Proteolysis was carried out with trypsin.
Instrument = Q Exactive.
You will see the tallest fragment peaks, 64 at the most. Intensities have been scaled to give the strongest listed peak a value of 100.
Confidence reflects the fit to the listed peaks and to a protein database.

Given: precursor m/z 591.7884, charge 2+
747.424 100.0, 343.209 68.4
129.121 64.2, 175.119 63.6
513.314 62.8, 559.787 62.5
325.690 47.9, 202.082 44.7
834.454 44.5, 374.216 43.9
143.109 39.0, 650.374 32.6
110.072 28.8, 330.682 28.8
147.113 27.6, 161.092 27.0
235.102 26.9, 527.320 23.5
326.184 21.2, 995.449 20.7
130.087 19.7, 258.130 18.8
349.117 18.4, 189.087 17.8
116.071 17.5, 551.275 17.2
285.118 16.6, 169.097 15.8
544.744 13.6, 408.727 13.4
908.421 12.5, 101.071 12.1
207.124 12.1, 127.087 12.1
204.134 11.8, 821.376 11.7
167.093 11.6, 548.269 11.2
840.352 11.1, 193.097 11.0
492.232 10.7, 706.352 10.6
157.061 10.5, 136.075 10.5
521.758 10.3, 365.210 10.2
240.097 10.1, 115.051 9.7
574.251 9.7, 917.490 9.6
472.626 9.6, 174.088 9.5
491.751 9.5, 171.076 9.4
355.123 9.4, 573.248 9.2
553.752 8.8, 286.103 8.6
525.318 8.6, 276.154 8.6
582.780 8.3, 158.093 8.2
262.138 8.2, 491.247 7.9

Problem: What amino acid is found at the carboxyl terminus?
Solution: R, that is, arginine.

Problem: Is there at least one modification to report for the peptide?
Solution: Yes, list oxidation on M3.

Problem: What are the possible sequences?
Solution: SNM[+15.9949]SPHGLPAR 0.99

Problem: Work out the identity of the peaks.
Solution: [(110.07, "Imm-H"), (158.09, "y1-NH3+"), (169.10, "int. PA"), (174.09, "a2+"), (175.12, "y1+"), (202.08, "b2+"), (285.12, "b3-CH4SO+"), (325.69, "y6++"), (326.18, "y3-NH3+"), (343.21, "y3+"), (349.12, "b3+"), (374.22, "y7++"), (408.73, "y8-H2O++"), (491.25, "y9++"), (491.75, "y9++ 13C"), (513.31, "y5+"), (548.27, "y10++"), (559.79, "prec-CH4SO++"), (582.78, "prec-H2O++"), (650.37, "y6+"), (747.42, "y7+"), (834.45, "y8+"), (840.35, "b8+"), (917.49, "y9-CH4SO+")]